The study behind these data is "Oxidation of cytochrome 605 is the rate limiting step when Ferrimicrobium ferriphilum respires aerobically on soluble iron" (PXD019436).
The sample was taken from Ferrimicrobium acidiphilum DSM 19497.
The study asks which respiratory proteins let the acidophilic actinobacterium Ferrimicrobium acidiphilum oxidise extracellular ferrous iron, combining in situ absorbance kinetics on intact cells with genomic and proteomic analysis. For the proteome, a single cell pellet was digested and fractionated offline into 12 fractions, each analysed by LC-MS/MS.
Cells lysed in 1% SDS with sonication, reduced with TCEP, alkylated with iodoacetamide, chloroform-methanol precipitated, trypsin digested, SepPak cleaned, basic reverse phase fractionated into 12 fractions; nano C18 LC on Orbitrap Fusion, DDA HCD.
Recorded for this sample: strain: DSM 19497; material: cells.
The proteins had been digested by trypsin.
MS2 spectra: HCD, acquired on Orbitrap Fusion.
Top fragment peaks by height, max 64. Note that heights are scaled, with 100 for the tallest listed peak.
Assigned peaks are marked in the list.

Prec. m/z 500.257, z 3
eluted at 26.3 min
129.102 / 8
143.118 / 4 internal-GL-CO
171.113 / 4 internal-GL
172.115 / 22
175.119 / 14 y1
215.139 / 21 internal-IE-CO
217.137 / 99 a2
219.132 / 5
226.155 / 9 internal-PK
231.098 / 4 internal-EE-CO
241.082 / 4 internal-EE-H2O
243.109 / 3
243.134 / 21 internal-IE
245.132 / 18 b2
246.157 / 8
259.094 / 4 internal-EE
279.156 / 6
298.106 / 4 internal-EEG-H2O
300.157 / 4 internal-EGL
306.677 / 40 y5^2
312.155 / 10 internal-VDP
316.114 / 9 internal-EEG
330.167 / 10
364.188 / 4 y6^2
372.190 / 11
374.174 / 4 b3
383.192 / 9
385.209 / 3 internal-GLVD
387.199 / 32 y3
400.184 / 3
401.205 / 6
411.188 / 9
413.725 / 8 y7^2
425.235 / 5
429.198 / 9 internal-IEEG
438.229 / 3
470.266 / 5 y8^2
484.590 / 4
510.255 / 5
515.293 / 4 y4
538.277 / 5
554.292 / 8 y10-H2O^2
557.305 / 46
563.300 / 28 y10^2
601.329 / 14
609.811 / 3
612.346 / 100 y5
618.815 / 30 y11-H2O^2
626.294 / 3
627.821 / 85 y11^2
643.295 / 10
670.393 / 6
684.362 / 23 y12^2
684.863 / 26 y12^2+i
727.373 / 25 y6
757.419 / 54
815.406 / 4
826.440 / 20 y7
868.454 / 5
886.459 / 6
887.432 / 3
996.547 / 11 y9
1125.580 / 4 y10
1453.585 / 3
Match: MIEEGLVDPKPDR (0.99)
Elemental formula: C64H107N17O22S; Calculated mass: 1497.7497 Da; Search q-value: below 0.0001; Species: Ferrimicrobium acidiphilum; Stretches of unproven order: P11-D12